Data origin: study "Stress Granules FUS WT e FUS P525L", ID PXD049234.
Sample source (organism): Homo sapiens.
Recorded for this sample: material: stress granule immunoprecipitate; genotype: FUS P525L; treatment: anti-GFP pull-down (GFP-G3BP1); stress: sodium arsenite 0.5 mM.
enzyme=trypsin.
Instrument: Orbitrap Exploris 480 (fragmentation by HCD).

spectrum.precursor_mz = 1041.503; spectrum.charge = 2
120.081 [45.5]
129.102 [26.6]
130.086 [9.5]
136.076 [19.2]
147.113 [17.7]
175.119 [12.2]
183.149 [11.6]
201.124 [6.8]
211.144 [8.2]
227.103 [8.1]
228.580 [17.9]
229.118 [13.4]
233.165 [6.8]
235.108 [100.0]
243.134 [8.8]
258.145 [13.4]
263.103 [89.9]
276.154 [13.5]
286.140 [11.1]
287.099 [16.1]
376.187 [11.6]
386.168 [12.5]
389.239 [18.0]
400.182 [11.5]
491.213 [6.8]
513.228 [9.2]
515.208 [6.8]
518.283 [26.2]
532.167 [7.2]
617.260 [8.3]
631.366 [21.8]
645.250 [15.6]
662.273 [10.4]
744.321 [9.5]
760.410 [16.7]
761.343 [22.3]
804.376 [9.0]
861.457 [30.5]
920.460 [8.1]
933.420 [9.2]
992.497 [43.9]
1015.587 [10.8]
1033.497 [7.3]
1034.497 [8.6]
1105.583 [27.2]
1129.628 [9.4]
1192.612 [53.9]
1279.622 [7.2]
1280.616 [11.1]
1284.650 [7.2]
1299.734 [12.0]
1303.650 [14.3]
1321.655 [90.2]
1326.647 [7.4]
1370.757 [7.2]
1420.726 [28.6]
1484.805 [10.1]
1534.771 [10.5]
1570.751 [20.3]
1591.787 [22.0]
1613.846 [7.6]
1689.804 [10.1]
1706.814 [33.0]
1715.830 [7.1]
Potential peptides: {"DFIDGNVESLMTELEIEK": "confident"}
Elemental formula: C90H144N20O34S
Theoretical neutral mass: 2080.9875 Da
Matched intensity: 76%
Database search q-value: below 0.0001
Species: Homo sapiens
Measured neutral mass: 2080.991 Da
Explained peaks: 120.08 immonium F, 129.10 y_1-H2O, 130.09 y_1-NH3, 147.11 y_1, 201.12 internal-SL, 229.12 internal-ID, 235.11 a_2, 243.13 internal-EL, 258.15 y_2-H2O, 263.10 b_2, 276.15 y_2, 286.14 internal-IDG, 287.10 internal-DGN, 376.19 b_3, 386.17 internal-DGNV, 389.24 y_3, 400.18 internal-IDGN, 491.21 b_4, 518.28 y_4, 631.37 y_5, 645.25 b_6-NH3, 662.27 b_6, 744.32 b_7-NH3, 760.41 y_6, 761.34 b_7, 861.46 y_7, 992.50 y_8, 1105.58 y_9, 1192.61 y_10, 1303.65 y_11-H2O, 1321.66 y_11, 1420.73 y_12, 1534.77 y_13, 1591.79 y_14, 1706.81 y_15